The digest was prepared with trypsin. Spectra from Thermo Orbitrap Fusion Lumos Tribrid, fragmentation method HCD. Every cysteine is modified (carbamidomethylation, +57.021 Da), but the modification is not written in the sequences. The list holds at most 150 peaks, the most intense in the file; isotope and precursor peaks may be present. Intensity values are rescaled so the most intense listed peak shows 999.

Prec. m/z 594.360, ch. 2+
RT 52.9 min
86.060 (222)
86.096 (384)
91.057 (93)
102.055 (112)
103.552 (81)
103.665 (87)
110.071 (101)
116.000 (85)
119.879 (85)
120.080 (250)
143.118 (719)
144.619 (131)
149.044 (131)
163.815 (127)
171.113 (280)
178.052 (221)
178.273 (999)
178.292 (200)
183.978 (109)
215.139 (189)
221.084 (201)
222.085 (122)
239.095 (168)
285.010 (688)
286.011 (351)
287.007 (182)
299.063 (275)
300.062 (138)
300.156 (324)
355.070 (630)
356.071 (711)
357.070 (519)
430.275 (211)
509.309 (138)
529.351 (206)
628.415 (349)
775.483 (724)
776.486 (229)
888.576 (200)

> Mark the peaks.
y4 = 430.275; y5 = 529.351; y6 = 628.415; y7 = 775.483; y8 = 888.576; y9^2 = 509.309; b2 = 171.113; b3 = 300.156; a2 = 143.118; imm L/I = 86.096; imm E = 102.055; imm F = 120.080; y7 iso1 = 776.486

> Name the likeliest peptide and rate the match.
GIEIFVVVVGR - 0.99

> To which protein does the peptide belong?
Collagen alpha-1(VI) chain (COL6A1, P12109), residues 966 to 976.

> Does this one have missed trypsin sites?
It has none.

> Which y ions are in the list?
y4, y5, y6, y7, y8 and y9.